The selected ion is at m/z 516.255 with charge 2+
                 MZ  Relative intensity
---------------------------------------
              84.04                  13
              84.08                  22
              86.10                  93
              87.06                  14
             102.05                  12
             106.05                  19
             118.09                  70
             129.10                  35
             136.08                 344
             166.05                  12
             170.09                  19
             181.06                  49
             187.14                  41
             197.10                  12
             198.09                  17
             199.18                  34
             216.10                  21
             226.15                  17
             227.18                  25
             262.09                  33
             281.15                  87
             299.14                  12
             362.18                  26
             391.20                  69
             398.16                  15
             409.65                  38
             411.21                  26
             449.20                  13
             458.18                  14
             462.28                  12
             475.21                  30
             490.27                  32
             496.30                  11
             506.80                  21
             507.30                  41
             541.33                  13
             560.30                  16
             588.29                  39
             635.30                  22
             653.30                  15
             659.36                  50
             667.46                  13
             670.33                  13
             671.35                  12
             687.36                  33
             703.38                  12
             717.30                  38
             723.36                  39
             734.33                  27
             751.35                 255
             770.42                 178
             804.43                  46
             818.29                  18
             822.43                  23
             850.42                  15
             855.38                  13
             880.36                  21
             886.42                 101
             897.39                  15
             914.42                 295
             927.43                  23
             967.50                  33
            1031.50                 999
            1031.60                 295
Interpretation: NM(ox)GRIYYV (99%)
Modified residues: oxidation on M2
Calculated monoisotopic mass: 1030.4906 Da
Explained intensity: 68%
Cleavages seen: 5 of 7
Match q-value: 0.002
Organism: Homo sapiens
Precursor neutral mass: 1030.495 Da
Interpreted peaks: 118.09 y1, 281.15 y2, 770.42 y6, 262.09 b2, 475.21 b4, 588.29 b5, 751.35 b6, 914.42 b7, 198.09 b2-CH4SO, 411.21 b4-CH4SO, 458.18 b4-NH3, 687.36 b6-CH4SO, 734.33 b6-NH3, 850.42 b7-CH4SO, 897.39 b7-NH3, 449.20 b7-NH3++, 87.06 a1, 560.30 a5, 723.36 a6, 886.42 a7, 1031.50 parent, 86.10 immonium L/I, 136.08 immonium Y
Likely co-fragmented peptide: ILTNVVPKM(ox) (2+, m/z 515.80): 166.05 y1, 227.18 b2, 391.20 y3, 490.27 y4, 541.33 b5, 703.38 y6, 804.43 y7

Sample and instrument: Sample organism: Homo sapiens. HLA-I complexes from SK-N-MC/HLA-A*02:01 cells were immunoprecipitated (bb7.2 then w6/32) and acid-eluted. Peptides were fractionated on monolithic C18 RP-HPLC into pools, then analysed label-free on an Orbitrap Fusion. Conditions of this sample: run type: fraction series; strain: SK-N-MC expressing HLA-A*02:01; material: cells; health: Ewing sarcoma; treatment: untreated; extract: HLA class I peptides (bb7.2 immunoprecipitation); fraction: 1. Digestion protocol: none (no protease). Measurements were performed with Orbitrap Fusion as the instrument.